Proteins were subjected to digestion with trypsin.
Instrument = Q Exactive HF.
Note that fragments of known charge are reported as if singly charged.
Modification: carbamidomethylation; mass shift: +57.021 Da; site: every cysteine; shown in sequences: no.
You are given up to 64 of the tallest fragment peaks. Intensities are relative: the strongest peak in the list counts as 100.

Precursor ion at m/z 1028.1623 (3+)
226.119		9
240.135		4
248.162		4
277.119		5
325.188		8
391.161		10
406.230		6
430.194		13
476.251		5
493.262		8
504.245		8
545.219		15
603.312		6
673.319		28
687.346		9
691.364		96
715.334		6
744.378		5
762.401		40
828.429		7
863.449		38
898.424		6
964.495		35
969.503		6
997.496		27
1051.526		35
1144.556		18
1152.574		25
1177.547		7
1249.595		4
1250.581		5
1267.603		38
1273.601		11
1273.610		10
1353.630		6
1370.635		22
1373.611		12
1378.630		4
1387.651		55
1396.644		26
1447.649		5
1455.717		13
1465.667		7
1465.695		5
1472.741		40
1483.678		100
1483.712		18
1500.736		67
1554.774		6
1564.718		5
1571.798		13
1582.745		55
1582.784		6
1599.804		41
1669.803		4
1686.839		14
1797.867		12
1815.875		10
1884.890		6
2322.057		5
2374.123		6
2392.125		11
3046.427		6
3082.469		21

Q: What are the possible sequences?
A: KEGDDKPQVFENIVSES(fo)TSTTAPTSSATK - probable

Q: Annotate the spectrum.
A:
226.119 int. PQ
240.135 b2-H2O+
248.162 y2+
277.119 int. FE
325.188 int. PQV
391.161 int. FEN
406.230 y4+
430.194 b4+
493.262 y5+
504.245 int. QVFE
545.219 b5+
673.319 b6+
691.364 y7+
762.401 y8+
863.449 y9+
898.424 b8+
964.495 y10+
969.503 a9+
997.496 b9+
1051.526 y11+
1144.556 b10+
1152.574 y12+
1249.595 y13-H2O+
1250.581 y13-NH3+
1267.603 y13+
1273.610 b11+
1370.635 b12-NH3+
1378.630 y14-H2O+
1387.651 b12+
1396.644 y14+
1465.667 y15-H2O+
1472.741 a13+
1483.678 y15+
1483.712 b13-NH3+
1500.736 b13+
1571.798 a14+
1582.745 y16+
1582.784 b14-NH3+
1599.804 b14+
1669.803 b15-NH3+
1686.839 b15+
1797.867 b16-H2O+
1815.875 b16+
2374.123 b22-H2O+
2392.125 b22+
3082.469 p+

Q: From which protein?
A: Uncharacterized protein (SMACR_01282, A0A8S8ZXI4), residues 585 to 613.

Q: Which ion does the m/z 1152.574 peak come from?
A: m/z 1152.574 represents y12+, namely the last 12 residues (TSTTAPTSSATK), charge 1+.

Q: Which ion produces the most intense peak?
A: That peak, m/z 1483.678, is y15+: the last 15 residues (SESTSTTAPTSSATK), charge 1+.